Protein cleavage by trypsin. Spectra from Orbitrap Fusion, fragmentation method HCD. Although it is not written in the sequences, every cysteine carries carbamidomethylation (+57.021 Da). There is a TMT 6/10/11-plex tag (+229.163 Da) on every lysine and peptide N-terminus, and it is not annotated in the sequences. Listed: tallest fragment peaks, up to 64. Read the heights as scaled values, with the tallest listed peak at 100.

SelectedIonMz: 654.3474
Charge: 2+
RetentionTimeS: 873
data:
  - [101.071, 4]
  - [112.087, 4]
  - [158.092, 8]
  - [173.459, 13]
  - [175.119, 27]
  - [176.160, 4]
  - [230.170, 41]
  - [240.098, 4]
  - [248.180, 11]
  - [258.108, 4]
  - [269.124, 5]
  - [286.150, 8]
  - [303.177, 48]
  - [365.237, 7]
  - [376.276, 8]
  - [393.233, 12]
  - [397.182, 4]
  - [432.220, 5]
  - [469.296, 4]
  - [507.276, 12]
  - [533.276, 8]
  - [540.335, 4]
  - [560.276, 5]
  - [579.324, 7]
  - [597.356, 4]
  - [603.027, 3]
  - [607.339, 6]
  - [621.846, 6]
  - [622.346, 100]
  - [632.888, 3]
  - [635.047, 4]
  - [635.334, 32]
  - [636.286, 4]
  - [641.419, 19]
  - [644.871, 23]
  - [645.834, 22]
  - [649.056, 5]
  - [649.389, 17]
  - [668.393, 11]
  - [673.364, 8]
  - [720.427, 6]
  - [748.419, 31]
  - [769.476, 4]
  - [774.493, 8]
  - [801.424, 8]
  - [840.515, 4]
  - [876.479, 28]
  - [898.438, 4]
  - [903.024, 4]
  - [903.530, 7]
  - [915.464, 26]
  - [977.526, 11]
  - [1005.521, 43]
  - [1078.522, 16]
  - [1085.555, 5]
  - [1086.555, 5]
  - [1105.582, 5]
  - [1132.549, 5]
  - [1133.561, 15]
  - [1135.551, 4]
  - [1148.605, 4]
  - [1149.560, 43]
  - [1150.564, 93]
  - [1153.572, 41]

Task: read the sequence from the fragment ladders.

Precursor (2+) at m/z 654.3474: neutral mass 1306.680 Da.

y ladder as read from the C-terminus, with water plus a proton (19.018) as the base:
y1 175.119: +156.101 = R
y2 303.177: +128.058 = Q
y3 432.220: +129.043 = E
y4 560.276: +128.056 = Q
y5 673.364: +113.088 = L/I
y6 801.424: +128.060 = Q
y7 915.464: +114.040 = N
Gap between the last y ion and the whole peptide (MH+): 392.22 = Y with the terminal +229.16

b ladder (N-terminus first), start = proton (1.007):
b1 393.233: +392.226 = Y with the terminal +229.16
b2 507.276: +114.043 = N
b3 635.334: +128.058 = Q
b4 748.419: +113.085 = L/I
b5 876.479: +128.060 = Q
b6 1005.521: +129.042 = E
From the last b ion up to MH+ less water: 284.16 = a gap consistent with Q + R

The matched sequence, YNQLQEQR, has a theoretical mass of 1306.683 Da. The ladders do not distinguish L from I.

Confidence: high
Identified fragments:
mz,ion
175.119,y1+
303.177,y2+
432.220,y3+
560.276,y4+
673.364,y5+
801.424,y6+
915.464,y7+
393.233,b1+
507.276,b2+
635.334,b3+
748.419,b4+
876.479,b5+
1005.521,b6+
158.092,y1-NH3+
286.150,y2-NH3+
898.438,y7-NH3+
365.237,a1+
607.339,a3+
720.427,a4+
977.526,a6+
645.834,prec-NH3++
101.071,imm(Q)
112.087,imm(R-NH3)
230.170,tag ion